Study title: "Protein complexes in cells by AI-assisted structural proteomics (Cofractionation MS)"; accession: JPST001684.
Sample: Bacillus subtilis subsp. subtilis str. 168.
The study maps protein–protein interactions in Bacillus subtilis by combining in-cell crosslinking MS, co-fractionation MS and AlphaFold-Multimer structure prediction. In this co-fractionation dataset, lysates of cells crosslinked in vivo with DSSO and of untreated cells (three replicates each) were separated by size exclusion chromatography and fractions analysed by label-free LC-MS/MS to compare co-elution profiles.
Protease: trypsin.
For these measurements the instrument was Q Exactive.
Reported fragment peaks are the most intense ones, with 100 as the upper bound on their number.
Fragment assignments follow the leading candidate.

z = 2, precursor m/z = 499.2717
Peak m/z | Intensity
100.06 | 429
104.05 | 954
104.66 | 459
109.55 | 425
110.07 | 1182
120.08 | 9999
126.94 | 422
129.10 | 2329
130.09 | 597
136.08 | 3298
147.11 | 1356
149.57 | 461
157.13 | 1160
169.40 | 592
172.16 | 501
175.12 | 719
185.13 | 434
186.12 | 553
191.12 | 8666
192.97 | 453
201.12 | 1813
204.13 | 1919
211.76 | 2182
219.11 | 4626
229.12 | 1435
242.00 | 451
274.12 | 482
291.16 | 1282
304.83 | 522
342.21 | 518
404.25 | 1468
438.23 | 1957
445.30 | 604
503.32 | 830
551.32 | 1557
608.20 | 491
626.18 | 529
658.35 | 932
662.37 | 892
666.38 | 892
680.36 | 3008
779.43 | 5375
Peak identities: y1 +K (147.11); y2 +G (204.13); y3 +S (291.16); y4 +F (438.23); y5 +I (551.32); y6 +E (680.36); y7 +V (779.43); b2 +AF (219.11); y1-H2O (129.10); y1-NH3 (130.09); y2-H2O (186.12); a2 (191.12); int. VE-CO (201.12); int. VE (229.12); int. VEI (342.21); imm F (120.08)
Candidates:
  AFVEIFSGK, 0.99
PTMs: none
Theoretical neutral mass: 996.5280 Da
Mass error: +0.8 ppm
Bonds covered: 7 of 8
Termini: one end was not made by the enzyme
Residues the ladder does not order: A1-F2